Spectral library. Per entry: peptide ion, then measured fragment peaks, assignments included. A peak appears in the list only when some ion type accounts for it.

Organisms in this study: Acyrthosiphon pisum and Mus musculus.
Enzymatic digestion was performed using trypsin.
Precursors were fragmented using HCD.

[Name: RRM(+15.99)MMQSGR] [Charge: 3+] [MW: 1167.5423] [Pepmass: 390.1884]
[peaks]
add_peak(112.0870, 58) "R-NH3 immonium"
add_peak(157.1086, 50) "b2 2+"
add_peak(158.0925, 66) "y1-NH3"
add_peak(175.1191, 125) "y1"
add_peak(232.1408, 38) "y2"
add_peak(319.1727, 155) "y3"
add_peak(368.8556, 1000) "precursor-CH4SO 3+"
add_peak(429.2206, 34) "y4-H2O"
add_peak(430.2047, 135) "y4-NH3"
add_peak(443.2177, 53) "b3-NH3"
add_peak(447.2313, 163) "y4"
add_peak(578.2720, 87) "y5"
add_peak(709.3114, 66) "y6"
add_peak(792.3498, 33) "y7-CH4SO"
ID confidence: 98%

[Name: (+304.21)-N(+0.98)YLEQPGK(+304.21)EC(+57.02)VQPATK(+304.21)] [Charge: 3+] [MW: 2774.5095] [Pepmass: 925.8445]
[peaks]
add_peak(305.2146, 144) "cleaved tag"
add_peak(420.2416, 821) "b1"
add_peak(451.3203, 208) "y1"
add_peak(552.3679, 193) "y2"
add_peak(583.3051, 138) "b2"
add_peak(623.4051, 85) "y3"
add_peak(696.3891, 123) "b3"
add_peak(720.4575, 1000) "y4"
add_peak(770.4367, 79) "b8 2+"
add_peak(825.4315, 248) "b4"
add_peak(830.5054, 68) "y5-H2O"
add_peak(831.4910, 141) "y5-NH3"
add_peak(834.9576, 104) "b9 2+"
add_peak(848.5173, 128) "y5"
add_peak(912.0210, 283) "y11 2+"
add_peak(914.9739, 139) "b10 2+"
add_peak(920.1710, 73) "precursor-NH3 3+"
add_peak(953.4907, 398) "b5"
add_peak(964.5080, 136) "b11 2+"
add_peak(967.5395, 54) "y12-NH3 2+"
add_peak(1028.5376, 266) "b12 2+"
add_peak(1103.5848, 157) "b14-H2O 2+"
add_peak(1107.6237, 94) "y7"
add_peak(1178.6464, 162) "y15 2+"
add_peak(1236.6604, 104) "y8"
ID confidence: 99%